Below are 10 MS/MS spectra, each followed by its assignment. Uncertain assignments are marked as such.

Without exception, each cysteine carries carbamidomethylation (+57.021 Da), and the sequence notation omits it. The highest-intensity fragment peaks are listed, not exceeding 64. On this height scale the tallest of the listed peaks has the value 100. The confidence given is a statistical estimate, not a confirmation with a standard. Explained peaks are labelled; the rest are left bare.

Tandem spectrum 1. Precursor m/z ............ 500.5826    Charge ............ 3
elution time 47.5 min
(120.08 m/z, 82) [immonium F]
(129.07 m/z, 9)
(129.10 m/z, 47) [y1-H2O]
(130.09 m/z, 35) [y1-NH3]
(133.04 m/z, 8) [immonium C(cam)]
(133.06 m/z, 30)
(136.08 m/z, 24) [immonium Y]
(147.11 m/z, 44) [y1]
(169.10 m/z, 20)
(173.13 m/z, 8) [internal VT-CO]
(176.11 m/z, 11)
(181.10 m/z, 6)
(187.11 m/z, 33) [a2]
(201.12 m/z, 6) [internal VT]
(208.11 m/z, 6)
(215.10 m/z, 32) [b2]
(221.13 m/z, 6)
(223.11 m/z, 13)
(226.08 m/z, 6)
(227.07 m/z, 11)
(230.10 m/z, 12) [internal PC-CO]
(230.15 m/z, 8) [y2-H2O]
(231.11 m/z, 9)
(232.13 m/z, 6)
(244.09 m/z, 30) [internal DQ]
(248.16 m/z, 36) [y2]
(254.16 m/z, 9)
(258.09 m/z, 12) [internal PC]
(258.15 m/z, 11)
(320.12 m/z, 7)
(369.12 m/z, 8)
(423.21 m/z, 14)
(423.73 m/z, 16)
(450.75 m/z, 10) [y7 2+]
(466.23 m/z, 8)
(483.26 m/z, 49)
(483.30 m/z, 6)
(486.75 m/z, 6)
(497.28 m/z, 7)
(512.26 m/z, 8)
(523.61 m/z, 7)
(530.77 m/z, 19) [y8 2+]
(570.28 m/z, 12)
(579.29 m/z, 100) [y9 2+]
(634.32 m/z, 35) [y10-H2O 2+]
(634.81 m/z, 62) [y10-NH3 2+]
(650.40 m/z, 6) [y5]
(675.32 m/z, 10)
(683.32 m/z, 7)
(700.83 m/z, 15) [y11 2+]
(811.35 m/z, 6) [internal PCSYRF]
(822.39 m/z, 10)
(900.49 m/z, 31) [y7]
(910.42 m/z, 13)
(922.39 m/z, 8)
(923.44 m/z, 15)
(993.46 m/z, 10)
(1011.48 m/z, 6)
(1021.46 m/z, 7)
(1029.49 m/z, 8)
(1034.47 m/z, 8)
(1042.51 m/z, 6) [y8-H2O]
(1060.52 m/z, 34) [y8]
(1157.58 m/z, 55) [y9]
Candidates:
1. VDQPCSYRFVTK, probability 99%
Mods: only the fixed ones
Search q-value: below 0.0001
Source protein: Zinc finger MYM-type protein 3 isoform X1 (LOC113499467, A0A7E5W553)
Position in protein: 510-521

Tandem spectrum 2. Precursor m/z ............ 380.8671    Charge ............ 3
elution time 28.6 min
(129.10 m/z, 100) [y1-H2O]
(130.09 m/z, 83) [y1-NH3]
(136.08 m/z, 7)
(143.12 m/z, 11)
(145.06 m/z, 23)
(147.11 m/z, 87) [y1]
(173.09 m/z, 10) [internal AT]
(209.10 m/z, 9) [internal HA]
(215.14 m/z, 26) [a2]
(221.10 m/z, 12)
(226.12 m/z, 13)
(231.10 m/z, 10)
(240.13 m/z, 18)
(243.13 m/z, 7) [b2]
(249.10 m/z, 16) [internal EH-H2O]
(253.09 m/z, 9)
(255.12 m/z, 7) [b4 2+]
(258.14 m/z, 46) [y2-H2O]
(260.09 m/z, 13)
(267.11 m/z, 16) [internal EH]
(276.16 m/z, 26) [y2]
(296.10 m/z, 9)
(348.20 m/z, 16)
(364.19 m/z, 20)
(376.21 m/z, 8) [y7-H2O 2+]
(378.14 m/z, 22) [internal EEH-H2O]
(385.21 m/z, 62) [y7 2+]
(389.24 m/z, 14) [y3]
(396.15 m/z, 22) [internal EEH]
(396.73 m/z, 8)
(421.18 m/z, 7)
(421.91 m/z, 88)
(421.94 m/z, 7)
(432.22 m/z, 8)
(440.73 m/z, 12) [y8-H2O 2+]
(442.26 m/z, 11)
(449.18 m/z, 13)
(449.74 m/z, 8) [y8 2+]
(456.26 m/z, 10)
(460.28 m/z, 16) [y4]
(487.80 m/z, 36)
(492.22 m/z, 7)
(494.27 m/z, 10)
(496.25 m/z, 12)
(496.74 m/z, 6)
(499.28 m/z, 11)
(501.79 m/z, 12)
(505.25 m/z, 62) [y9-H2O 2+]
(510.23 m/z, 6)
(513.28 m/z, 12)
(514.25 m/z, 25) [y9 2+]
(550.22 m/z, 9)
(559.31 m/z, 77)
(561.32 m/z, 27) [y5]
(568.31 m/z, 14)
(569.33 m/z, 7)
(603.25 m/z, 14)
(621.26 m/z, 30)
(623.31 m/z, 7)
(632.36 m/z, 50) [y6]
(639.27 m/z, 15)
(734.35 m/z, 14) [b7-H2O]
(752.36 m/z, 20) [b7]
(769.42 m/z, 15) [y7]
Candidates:
1. LEEHATALEK, probability 99%
Mods: none
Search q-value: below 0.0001
Source protein: Uncharacterized protein LOC113495061 isoform X1 (LOC113495061, A0A7E5VME9)
Position in protein: 31-40

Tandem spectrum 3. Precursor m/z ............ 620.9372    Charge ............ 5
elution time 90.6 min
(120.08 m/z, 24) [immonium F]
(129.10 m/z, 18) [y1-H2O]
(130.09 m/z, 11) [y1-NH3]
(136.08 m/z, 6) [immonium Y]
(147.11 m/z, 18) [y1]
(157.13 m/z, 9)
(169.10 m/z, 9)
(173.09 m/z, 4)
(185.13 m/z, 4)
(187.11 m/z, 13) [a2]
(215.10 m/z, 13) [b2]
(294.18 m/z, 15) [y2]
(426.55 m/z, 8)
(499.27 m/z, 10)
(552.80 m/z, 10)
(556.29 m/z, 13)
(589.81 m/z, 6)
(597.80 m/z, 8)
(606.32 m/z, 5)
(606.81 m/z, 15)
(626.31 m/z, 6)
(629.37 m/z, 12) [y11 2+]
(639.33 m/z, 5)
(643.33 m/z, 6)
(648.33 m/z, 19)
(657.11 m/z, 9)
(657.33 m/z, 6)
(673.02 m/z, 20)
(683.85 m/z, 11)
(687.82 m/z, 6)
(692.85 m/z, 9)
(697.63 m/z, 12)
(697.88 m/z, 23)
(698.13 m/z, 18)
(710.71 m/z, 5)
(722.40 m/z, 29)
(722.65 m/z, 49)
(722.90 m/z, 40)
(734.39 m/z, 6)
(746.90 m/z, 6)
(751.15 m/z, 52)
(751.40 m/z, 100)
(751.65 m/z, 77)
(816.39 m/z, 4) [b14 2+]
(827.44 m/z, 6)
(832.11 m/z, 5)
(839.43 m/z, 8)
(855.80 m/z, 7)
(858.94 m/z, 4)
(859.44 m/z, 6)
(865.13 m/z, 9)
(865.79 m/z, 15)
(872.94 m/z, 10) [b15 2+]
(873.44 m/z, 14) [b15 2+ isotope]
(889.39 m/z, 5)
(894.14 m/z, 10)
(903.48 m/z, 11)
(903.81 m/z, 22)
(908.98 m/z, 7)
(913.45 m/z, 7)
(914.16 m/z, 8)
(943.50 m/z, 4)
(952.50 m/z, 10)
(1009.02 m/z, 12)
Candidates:
1. VDVYYYRGVRSDASLVPPIRQTASIFK, probability 60%
2. something unlisted, probability 40%

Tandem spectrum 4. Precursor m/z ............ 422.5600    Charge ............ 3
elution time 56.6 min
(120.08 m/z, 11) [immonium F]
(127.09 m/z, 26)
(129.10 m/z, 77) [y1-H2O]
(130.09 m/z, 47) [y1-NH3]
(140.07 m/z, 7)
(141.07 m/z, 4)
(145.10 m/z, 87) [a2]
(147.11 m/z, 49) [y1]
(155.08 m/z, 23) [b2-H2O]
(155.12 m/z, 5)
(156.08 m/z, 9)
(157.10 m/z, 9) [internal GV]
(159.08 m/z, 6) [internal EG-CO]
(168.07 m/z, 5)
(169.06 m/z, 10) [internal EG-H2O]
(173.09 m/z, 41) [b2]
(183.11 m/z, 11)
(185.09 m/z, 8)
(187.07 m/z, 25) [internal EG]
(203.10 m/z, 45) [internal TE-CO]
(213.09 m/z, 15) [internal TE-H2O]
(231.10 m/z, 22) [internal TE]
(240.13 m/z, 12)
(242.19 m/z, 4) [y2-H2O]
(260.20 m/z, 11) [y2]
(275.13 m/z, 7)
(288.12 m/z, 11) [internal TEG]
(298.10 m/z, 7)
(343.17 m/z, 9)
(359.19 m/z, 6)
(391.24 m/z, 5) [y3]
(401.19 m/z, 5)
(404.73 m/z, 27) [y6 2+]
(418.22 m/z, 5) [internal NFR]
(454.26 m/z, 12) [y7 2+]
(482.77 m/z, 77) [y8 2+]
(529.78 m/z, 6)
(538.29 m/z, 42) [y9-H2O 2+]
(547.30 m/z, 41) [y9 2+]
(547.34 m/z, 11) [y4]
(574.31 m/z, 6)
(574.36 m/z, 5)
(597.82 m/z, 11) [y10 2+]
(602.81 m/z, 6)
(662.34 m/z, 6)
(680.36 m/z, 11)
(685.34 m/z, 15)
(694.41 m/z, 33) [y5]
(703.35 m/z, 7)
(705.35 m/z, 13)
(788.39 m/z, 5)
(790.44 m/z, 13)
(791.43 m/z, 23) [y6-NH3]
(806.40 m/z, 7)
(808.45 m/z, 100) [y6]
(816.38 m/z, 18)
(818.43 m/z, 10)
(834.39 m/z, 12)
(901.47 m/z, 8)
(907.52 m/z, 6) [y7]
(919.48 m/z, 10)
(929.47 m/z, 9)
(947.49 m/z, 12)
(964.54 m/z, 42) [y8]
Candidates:
1. ATEGVNFRMIK, probability 99%
Mods: none
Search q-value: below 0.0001
Source protein: Uncharacterized protein LOC113508942 isoform X1 (LOC113508942, A0A7E5X5Q3)
Position in protein: 630-640

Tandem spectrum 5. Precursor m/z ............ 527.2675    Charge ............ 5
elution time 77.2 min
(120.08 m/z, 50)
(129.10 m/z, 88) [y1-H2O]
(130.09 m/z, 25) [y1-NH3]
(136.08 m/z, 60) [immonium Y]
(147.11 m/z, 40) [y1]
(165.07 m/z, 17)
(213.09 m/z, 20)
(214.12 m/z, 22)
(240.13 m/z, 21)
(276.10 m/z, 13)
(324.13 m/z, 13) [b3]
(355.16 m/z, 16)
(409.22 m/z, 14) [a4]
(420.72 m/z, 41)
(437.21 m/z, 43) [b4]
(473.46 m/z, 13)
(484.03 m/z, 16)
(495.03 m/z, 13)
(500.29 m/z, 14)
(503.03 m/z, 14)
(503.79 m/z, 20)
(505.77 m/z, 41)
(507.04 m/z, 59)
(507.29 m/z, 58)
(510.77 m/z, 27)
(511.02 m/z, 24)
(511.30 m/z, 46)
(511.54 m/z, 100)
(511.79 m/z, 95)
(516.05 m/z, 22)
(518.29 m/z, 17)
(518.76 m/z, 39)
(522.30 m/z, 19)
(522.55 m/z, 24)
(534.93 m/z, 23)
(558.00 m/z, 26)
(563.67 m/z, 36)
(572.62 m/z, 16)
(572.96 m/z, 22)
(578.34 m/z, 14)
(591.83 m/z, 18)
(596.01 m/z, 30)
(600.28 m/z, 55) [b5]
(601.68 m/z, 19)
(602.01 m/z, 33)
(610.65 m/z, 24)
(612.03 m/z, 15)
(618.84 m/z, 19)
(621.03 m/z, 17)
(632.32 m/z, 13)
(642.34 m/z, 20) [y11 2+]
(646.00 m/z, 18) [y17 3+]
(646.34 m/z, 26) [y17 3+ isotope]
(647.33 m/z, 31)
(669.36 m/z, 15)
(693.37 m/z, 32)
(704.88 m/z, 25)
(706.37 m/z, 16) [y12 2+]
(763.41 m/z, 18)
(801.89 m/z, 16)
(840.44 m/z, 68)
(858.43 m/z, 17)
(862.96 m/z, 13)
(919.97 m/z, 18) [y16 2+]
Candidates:
1. HADIYPPDAQLQDIQRAVSHTEK, probability 90%
Mods: none
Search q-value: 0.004
Source protein: Zinc finger RNA-binding protein isoform X1 (LOC113503285, A0A7E5WJM6)
Position in protein: 540-562

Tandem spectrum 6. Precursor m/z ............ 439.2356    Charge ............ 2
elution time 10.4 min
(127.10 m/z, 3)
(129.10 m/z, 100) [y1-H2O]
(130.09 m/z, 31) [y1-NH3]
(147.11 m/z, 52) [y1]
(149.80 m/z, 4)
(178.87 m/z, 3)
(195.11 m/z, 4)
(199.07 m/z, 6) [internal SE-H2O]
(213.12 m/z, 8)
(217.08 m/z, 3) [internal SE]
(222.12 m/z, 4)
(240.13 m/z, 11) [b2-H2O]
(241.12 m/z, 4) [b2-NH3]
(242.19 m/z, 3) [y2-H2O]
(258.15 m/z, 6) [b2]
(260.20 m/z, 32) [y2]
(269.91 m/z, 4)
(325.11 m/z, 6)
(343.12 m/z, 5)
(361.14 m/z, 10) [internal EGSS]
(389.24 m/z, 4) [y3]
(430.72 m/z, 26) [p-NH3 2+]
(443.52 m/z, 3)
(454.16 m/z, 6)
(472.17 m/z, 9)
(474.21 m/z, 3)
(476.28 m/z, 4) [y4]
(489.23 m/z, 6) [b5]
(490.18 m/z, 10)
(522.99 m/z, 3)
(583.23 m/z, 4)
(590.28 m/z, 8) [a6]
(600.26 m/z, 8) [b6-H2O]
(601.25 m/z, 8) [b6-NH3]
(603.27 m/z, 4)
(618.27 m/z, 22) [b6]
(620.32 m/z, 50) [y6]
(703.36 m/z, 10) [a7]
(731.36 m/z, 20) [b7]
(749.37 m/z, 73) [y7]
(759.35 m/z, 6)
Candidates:
1. KEGSSEIK, probability 99%
Mods: none
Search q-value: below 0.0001
Source protein: SWI/SNF complex subunit SMARCC2 (LOC113499562, A0A7E5W5W6)
Position in protein: 755-762

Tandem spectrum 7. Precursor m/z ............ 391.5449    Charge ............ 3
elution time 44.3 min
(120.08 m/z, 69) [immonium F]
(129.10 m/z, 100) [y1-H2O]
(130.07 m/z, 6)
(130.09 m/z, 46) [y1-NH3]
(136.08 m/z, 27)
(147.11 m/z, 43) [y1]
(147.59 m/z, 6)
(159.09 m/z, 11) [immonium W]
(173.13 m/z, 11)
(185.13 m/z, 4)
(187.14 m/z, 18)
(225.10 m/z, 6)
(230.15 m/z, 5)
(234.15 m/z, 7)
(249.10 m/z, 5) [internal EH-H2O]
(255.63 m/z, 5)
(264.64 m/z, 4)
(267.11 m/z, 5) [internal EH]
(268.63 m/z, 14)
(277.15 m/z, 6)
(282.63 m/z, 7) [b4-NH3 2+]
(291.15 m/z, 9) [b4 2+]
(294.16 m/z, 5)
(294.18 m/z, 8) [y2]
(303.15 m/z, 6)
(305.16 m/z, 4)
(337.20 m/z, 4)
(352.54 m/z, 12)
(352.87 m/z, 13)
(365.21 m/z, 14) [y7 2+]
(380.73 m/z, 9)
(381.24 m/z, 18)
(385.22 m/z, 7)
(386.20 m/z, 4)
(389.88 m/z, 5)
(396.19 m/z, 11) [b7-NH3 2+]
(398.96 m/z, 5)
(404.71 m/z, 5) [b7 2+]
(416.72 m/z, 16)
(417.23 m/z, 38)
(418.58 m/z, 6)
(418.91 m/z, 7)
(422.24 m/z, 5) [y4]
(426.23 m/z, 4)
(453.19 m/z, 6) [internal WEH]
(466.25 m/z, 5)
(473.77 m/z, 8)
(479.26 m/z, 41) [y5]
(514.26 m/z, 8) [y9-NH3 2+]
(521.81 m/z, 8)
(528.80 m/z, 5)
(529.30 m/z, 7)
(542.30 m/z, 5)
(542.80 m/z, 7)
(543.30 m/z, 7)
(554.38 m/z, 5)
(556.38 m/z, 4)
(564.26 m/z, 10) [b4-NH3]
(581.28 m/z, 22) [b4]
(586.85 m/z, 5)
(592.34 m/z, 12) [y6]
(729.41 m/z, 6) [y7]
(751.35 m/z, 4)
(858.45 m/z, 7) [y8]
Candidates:
1. KWEHLGGAFK, probability 99%
Mods: none
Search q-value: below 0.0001
Source protein: Mediator of RNA polymerase II transcription subunit 17 (LOC113497471, A0A7E5VWX9)
Position in protein: 607-616

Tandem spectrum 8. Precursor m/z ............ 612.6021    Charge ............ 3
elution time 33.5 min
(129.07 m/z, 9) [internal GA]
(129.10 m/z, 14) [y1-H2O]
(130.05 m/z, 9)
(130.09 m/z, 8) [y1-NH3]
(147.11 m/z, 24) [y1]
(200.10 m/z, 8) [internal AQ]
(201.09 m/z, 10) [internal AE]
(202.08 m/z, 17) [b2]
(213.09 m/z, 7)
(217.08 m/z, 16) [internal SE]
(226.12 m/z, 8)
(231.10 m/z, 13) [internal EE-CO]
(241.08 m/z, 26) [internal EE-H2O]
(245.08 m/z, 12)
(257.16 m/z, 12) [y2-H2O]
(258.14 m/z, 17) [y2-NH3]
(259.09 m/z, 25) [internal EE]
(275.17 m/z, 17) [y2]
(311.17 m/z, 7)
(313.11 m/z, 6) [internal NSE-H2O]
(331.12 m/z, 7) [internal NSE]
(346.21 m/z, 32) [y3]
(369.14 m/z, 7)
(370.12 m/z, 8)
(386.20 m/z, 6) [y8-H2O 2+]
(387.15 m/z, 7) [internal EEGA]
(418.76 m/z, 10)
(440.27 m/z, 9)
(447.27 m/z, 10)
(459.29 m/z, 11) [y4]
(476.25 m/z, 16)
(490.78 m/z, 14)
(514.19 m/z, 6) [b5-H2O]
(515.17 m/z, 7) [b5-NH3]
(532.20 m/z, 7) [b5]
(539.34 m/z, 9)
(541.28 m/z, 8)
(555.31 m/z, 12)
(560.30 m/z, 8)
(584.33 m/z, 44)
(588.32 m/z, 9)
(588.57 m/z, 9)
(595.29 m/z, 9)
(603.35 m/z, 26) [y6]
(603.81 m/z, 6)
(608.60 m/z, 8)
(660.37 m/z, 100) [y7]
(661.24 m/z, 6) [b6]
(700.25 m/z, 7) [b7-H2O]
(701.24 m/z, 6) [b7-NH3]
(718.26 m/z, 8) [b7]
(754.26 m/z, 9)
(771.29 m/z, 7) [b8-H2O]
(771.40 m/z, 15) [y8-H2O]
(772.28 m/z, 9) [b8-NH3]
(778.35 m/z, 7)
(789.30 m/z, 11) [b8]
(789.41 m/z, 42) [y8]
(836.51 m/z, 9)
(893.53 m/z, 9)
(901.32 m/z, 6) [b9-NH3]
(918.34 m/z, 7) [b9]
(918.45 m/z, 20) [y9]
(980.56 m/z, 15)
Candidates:
1. SNNSEEGAEEEGGSLAQK, probability 99%
Mods: none
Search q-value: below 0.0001
Source protein: Kinesin-like protein (LOC113504608, A0A7E5WR31)
Position in protein: 817-834

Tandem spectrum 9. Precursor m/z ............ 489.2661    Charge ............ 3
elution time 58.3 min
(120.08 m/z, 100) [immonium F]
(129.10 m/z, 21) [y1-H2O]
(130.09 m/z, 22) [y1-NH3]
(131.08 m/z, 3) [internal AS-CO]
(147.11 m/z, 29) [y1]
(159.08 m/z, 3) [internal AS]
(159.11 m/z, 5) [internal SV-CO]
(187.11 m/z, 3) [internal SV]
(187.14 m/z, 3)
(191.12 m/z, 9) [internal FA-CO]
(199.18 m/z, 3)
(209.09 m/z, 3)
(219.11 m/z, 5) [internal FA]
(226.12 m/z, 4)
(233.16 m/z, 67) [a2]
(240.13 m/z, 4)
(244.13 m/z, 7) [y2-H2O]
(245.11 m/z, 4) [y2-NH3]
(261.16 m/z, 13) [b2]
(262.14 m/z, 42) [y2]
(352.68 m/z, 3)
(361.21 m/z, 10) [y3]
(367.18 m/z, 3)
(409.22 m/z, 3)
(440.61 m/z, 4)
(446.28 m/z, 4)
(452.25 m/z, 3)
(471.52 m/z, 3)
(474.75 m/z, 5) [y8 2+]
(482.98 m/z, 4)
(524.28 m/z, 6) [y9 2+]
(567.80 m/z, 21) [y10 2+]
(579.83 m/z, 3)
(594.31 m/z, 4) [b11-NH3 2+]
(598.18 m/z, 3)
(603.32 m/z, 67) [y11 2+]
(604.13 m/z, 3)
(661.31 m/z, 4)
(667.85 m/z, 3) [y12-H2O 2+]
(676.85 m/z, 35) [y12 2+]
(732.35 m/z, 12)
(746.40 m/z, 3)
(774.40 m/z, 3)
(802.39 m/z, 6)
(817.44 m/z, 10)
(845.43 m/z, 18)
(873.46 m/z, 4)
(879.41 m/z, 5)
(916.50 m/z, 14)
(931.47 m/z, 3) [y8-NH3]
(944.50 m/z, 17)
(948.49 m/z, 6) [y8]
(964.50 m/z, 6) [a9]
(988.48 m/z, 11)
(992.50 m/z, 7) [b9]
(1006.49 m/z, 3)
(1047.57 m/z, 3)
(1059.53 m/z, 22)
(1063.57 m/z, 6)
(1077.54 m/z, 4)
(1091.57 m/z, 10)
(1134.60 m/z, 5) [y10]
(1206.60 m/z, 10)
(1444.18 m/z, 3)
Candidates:
1. LFASVARSCIVDK, probability 99%
Mods: only the fixed ones
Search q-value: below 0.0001
Source protein: CCR4-NOT transcription complex subunit 1 (LOC113504324, A0A7E5WNX7)
Position in protein: 2368-2380

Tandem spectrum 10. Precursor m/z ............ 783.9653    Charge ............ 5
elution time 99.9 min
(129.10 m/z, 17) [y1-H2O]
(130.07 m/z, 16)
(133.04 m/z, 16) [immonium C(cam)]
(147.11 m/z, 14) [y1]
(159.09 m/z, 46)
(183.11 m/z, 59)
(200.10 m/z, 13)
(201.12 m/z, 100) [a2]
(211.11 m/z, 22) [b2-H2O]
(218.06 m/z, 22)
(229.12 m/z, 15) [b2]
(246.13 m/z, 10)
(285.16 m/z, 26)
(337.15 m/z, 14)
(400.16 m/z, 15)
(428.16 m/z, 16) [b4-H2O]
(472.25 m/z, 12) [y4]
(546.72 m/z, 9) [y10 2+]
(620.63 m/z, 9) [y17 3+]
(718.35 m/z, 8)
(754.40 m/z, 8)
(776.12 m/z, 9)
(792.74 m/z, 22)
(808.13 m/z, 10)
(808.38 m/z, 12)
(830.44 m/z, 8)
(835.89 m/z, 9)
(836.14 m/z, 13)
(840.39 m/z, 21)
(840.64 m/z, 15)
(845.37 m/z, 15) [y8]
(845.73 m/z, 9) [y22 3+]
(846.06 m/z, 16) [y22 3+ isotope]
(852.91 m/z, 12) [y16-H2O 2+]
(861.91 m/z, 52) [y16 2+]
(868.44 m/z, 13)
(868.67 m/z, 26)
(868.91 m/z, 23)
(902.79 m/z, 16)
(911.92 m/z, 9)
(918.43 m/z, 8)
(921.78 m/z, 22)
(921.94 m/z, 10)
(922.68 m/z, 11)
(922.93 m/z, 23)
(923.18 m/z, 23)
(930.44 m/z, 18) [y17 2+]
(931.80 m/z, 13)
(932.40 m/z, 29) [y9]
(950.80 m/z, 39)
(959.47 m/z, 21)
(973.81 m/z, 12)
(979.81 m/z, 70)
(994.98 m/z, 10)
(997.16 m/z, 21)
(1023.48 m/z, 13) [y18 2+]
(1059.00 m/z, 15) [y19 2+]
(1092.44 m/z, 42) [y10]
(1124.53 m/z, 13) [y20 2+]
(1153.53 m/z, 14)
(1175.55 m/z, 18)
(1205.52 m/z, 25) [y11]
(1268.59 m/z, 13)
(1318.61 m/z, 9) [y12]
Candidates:
1. EVGCIEGAHESIVWTMAWHPLGHILCSGSNDHTSK, probability 90%
Mods: only the fixed ones
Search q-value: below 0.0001
Source protein: Pre-mRNA 3' end processing protein WDR33-like isoform X1 (LOC113492866, A0A7E5VDM2)
Position in protein: 390-424

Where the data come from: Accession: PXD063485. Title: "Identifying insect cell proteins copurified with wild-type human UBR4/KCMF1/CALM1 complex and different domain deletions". Organism(s): Trichoplusia ni. Experimental condition: strain: High Five cells; material: purified recombinant human UBR4/KCMF1/CALM1 complex with copurified insect proteins; extract: HisTrap affinity and size-exclusion purification. The proteins were cleaved with trypsin. Tandem mass spectra were obtained on Orbitrap Exploris 480 by means of HCD fragmentation.